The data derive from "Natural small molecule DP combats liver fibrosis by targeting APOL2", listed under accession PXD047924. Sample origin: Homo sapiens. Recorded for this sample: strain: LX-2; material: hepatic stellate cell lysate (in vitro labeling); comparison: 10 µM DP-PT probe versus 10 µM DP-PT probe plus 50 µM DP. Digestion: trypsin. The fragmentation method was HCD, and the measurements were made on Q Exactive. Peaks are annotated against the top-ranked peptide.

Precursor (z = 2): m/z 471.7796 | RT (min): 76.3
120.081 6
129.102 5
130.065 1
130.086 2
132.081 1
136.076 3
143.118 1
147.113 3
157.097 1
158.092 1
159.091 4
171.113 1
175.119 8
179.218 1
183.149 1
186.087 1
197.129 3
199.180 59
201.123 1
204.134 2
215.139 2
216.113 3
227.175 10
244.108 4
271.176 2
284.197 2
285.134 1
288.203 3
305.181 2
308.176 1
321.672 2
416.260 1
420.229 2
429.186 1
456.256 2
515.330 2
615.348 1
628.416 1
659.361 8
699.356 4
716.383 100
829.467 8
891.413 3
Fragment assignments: y1 (175.119); y2 (288.203); y3 (416.260); y5 (659.361); y6 (716.383); y7 (829.467); b2 (227.175); b3 (284.197); y1-NH3 (158.092); y2-NH3 (271.176); y4-NH3 (456.256); y5-NH3²⁺ (321.672); y6-NH3 (699.356); a2 (199.180); IG-CO internal (143.118); IG internal (171.113); GQ internal (186.087); GW-CO internal (216.113); GW internal (244.108); GWGQ internal (429.186); Imm-W (159.091)
Proposed peptide: LIGWGQIR - secure
Modifications: none | Share of listed intensity explained: 82% | Cleavages seen: 6 of 7 | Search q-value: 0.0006 | Measured neutral mass: 941.545 Da | Residues whose order the peaks leave open: W4-G5